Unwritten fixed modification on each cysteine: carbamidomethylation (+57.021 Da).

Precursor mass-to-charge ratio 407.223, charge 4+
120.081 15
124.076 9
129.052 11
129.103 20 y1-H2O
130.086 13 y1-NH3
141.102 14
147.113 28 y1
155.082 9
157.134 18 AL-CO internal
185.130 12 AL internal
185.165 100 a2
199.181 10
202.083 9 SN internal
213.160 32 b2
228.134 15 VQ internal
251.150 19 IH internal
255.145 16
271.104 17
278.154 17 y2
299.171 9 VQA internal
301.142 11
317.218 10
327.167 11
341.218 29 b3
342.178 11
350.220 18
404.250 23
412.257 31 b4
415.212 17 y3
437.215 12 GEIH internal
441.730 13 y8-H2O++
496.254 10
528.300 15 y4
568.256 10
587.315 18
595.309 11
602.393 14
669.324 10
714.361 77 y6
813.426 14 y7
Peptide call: IVQALSNSVGEIHMK
Assignment confidence: 99%
Molecular formula: C70H120N20O22S; Monoisotopic mass: 1624.8607 Da; Bonds covered: 9 of 14; Observed mass: 1624.863 Da

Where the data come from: Source organism: Homo sapiens. Proteins were digested with trypsin. Fragmentation used: HCD.